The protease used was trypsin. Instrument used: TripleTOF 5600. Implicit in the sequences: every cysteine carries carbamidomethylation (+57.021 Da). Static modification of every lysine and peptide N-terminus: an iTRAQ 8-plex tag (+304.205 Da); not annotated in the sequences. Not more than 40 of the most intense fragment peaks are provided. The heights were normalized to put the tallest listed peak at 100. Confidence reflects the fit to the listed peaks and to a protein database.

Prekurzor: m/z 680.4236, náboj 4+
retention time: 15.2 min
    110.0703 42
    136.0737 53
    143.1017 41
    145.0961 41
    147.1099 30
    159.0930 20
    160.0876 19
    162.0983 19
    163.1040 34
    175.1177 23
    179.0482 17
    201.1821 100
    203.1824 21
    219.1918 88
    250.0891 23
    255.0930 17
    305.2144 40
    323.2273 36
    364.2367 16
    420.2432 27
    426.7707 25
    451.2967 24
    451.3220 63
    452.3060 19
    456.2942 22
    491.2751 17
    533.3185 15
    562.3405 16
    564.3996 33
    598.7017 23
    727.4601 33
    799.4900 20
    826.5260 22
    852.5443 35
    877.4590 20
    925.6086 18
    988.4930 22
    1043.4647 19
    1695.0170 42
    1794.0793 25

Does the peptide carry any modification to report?
No, none to report.

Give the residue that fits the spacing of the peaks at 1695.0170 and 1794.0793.
Gap: 99.0623 | Match: valine (V) | Residue mass: 99.0684

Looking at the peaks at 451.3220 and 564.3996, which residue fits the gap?
The two peaks differ by 113.0776; this matches leucine or isoleucine (L/I), residue mass 113.0841.

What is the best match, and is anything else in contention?
KDKPSEPVVVYLK
Confidence: 0.99

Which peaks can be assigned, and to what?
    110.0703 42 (?)
    136.0737 53 (imm. Y)
    143.1017 41 (?)
    145.0961 41 (?)
    147.1099 30 (?)
    159.0930 20 (?)
    160.0876 19 (?)
    162.0983 19 (?)
    163.1040 34 (?)
    175.1177 23 (?)
    179.0482 17 (?)
    201.1821 100 (?)
    203.1824 21 (?)
    219.1918 88 (?)
    250.0891 23 (?)
    255.0930 17 (?)
    305.2144 40 (tag ion)
    323.2273 36 (?)
    364.2367 16 (y3++)
    420.2432 27 (?)
    426.7707 25 (b2++)
    451.2967 24 (?)
    451.3220 63 (y1+)
    452.3060 19 (?)
    456.2942 22 (?)
    491.2751 17 (?)
    533.3185 15 (b6+++)
    562.3405 16 (?)
    564.3996 33 (y2+)
    598.7017 23 (b8+++)
    727.4601 33 (y3+)
    799.4900 20 (b6++)
    826.5260 22 (y4+)
    852.5443 35 (b2+)
    877.4590 20 (?)
    925.6086 18 (y5+)
    988.4930 22 (?)
    1043.4647 19 (?)
    1695.0170 42 (b7+)
    1794.0793 25 (b8+)

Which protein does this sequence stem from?
C2H2-type domain-containing protein (Ahy_B08g093969, A0A444Y7G0), residues 37 to 49.

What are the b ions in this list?
b2, b6, b7 and b8.

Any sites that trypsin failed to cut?
Count: 1. Location: after K1.

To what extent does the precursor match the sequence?
The calculated m/z equals 680.4264; accordingly, the error equals -4.2 ppm.